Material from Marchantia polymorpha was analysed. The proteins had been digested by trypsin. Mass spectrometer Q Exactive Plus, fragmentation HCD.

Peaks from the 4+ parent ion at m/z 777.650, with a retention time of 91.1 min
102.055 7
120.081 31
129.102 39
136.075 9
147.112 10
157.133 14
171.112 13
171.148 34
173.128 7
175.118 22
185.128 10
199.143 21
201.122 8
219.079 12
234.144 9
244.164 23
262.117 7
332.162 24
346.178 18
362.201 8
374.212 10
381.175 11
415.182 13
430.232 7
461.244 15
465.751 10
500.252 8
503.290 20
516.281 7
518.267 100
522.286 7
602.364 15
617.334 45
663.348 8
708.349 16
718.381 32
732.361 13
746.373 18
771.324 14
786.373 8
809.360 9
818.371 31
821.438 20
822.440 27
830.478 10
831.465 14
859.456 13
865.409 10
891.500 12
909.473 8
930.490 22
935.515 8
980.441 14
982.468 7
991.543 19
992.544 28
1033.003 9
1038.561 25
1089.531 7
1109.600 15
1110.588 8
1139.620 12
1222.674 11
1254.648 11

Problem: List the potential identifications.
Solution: {"VVM[Oxidation]ATDLLALTSLKPPGEFGADM[Oxidation]TVGSAQR": "99%"}

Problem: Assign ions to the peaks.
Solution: 175.118 (y1), 374.212 (y3), 461.244 (y4), 617.334 (y6), 718.381 (y7), 865.409 (y8), 980.441 (y9), 818.371 (y16++), 982.468 (y19++), 1033.003 (y20++), 1089.531 (y21++), 199.143 (b2), 346.178 (b3), 518.267 (b5), 746.373 (b7), 859.456 (b8), 930.490 (b9), 786.373 (y16-CH4SO++), 809.360 (y16-H2O++), 500.252 (b5-H2O), 171.148 (a2), 831.465 (a8), 157.133 (internal LA-CO), 173.128 (internal SL-CO), 185.128 (internal LA), 201.122 (internal SL), 219.079 (internal M[Oxidation]A), 381.175 (internal PPGE), 102.055 (E immonium), 120.081 (F immonium)

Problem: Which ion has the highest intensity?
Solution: m/z 518.267 is labelled b5, which refers to the first 5 residues (VVMAT), charge 1+.

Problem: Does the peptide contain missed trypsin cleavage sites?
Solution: None were missed.